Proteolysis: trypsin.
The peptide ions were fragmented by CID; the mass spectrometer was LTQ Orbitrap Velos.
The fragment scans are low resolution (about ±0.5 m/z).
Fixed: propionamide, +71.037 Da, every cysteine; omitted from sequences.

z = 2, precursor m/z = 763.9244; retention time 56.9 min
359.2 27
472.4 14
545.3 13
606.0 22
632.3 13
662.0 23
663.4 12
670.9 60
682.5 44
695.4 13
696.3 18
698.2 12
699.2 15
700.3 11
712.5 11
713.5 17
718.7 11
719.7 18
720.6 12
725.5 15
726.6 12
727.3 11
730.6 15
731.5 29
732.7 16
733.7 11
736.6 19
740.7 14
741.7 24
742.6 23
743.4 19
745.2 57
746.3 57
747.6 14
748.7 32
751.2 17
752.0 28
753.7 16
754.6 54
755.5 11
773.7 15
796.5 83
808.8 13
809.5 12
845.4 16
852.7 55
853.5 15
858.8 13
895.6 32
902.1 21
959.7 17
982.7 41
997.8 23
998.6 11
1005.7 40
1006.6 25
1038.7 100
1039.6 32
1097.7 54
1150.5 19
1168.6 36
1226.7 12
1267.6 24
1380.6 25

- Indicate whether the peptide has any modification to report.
  None to report.

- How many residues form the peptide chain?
  The peptide has 14 residues.

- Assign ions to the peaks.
  359.2 is y3, 472.4 is y4, 682.5 is y6, 796.5 is y7, 895.6 is y8, 982.7 is y9, 1097.7 is y10, 1226.7 is y11, 670.9 is y12++, 545.3 is b5, 632.3 is b6, 845.4 is b8, 1168.6 is b11, 1267.6 is b12, 1380.6 is b13, 1150.5 is b11-H2O, 754.6 is prec-H2O++

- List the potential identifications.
  SVNEDSVNPIIVLK [high]

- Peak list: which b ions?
  b5, b6, b8, b11, b12 and b13.

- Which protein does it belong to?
  ATP-dependent Clp protease ATP-binding subunit ClpX (clpX, Q180E8), residues 397 to 410.

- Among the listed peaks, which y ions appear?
  y3, y4, y6, y7, y8, y9, y10, y11 and y12.